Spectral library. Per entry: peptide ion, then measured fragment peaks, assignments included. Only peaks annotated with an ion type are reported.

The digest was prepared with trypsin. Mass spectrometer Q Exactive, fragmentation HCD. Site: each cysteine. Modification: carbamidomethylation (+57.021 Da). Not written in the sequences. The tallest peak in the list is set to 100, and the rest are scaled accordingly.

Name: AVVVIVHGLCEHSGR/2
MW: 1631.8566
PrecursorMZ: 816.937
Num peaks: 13
143.118 28 a2+
171.113 62 b2+
175.119 21 y1+
237.137 17 int VH
270.181 100 b3+
341.254 15 a4+
369.250 91 b4+
482.335 29 b5+
526.732 21 y9++
915.415 82 y8+
1052.474 80 y9+
1151.532 39 y10+
1264.626 31 y11+
Match confidence: 99%

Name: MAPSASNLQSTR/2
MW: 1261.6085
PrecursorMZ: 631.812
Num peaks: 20
157.097 33 int PS-CO
167.082 22 int PS-H2O
175.090 28 a2+
175.119 17 y1+
185.092 32 int PS
203.085 13 b2+
238.118 24 int APS-H2O
256.129 13 int APS
276.167 8 y2+
363.199 23 y3+
491.258 30 y4+
530.773 40 y10++
604.342 22 y5+
622.802 11 prec-H2O++
718.388 19 y6+
805.418 47 y7+
876.452 56 y8+
945.479 9 y9-H2O+
963.486 100 y9+
1060.540 49 y10+
Match confidence: 99%

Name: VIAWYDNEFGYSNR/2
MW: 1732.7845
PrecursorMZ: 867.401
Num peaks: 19
120.081 44 Imm-F
136.076 32 Imm-Y
159.092 95 Imm-W
175.119 22 y1+
185.165 100 a2+
213.160 78 b2+
230.129 25 int AW-CO
244.094 13 int NE
258.124 26 int AW
284.198 45 b3+
359.168 21 y3-NH3+
376.195 25 y3+
596.281 35 y5+
743.348 36 y6+
986.445 56 y8+
1101.456 62 y9+
1264.527 87 y10+
1450.610 28 y11+
1521.634 28 y12+
Match confidence: 99%

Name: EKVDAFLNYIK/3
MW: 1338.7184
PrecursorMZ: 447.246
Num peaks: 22
120.081 100 Imm-F
129.102 28 y1-H2O+
130.086 16 y1-NH3+
136.076 26 Imm-Y
147.113 25 y1+
228.134 24 int LN
240.135 13 b2-H2O+
250.119 25 int NY-CO
258.145 8 b2+
260.198 20 y2+
278.114 16 int NY
339.204 8 b3-H2O+
391.197 22 int LNY
423.261 11 y3+
454.228 5 b4-H2O+
520.280 7 y4-NH3+
525.267 9 b5-H2O+
537.305 25 y4+
543.282 5 b5+
650.388 21 y5+
672.343 4 b6-H2O+
690.347 4 b6+
Match confidence: 99%